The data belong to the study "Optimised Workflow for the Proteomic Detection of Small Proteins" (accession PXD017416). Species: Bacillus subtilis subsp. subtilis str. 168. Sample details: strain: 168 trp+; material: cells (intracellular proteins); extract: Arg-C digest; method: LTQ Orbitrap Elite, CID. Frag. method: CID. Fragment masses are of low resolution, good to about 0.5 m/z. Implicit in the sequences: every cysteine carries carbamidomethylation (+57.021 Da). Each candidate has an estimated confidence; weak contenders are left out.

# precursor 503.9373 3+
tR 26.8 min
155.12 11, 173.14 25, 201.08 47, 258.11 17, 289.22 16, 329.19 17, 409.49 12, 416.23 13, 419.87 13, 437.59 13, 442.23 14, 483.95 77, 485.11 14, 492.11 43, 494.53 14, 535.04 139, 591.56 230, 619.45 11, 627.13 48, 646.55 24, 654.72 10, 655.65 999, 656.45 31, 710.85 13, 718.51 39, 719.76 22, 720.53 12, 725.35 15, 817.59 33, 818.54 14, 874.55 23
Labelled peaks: y12++ (655.65), y10++ (591.56), y9++ (535.04), y11++ (627.13), b2+ (201.08), a2+ (173.14), y12-H2O++ (646.55), y13++ (719.76)
Best hit: AEGALTETHAILQR
Estimated probability: 99%
Mods: none; Molecular formula: C64H108N20O22; Precursor mass error: -3.1 ppm; Share of listed intensity explained: 76%; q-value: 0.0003; Source protein: Flagellin (hag, P02968); Location: 76-89; Observed mass: 1508.790 Da; Specificity: one end was not made by the enzyme; Order not fixed by the main ion series: T6-R14